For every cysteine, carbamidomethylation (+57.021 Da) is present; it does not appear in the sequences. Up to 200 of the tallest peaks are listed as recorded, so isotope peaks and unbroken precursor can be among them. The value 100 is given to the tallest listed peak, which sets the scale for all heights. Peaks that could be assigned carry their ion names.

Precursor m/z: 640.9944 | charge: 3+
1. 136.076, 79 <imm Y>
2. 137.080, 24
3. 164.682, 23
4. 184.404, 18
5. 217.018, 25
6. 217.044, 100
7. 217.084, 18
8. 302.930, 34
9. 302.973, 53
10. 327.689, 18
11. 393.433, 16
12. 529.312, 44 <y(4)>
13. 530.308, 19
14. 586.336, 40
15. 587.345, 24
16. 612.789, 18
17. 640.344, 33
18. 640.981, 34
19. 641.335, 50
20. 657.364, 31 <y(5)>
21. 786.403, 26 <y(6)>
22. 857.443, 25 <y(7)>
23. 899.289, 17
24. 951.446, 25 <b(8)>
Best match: NSEKYLSELAEQPERK
Match confidence: 0.90
Competing matches: none found
Modifications: none | Theoretical neutral mass: 1919.9589 Da | Mass error: +1.3 ppm | Matched intensity: 29% | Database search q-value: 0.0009 | Species: Homo sapiens | Observed mass: 1919.961 Da | Order not shown by the fragments: N1-E8, P13-K16

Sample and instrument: Sample: Homo sapiens. Affinity purification–mass spectrometry to identify interaction partners of the histone acetyltransferase KAT6A. FLAG-HA-tagged wild-type KAT6A, a winged helix WH1 KQ-AA DNA-binding mutant and a FLAG-HA-GFP control were stably expressed in HEK293 cells and immunoprecipitated, in biological triplicates. The sample was digested using trypsin. Spectra from Q Exactive HF, fragmentation method HCD.